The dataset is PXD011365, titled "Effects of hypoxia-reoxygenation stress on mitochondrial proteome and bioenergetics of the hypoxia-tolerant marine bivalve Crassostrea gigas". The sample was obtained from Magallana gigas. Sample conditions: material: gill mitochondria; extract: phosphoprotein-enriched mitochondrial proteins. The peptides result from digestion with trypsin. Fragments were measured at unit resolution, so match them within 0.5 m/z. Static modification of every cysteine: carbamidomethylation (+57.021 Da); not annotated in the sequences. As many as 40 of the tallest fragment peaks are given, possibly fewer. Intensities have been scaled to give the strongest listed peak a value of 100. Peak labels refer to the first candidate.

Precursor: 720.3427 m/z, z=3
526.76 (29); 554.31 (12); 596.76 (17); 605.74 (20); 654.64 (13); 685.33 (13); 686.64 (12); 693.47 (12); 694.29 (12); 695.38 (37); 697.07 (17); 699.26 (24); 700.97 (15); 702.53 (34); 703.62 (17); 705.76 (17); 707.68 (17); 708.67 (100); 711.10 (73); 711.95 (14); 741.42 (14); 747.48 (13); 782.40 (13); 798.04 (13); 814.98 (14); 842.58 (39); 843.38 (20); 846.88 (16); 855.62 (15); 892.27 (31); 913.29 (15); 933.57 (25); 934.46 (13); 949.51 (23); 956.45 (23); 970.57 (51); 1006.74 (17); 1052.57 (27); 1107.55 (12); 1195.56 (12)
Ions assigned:
mz,ion
741.42,y6
842.58,y7 +T
1052.57,y9 +PL
949.51,b9
1107.55,b11 +GT
554.31,b11 2+
933.57,b18 2+
700.97,b14-H2O 2+
843.38,y7 M+1
What it could be:
1. SNDDDTTTVGTPLTYGQVFK (0.90)
Theoretical neutral mass: 2158.0066 Da
Precursor error: -0.2 ppm
Neutral mass: 2158.006 Da
Residues the ladder does not order: S1-V9, G10-T11, P12-L13, Y15-V18, F19-K20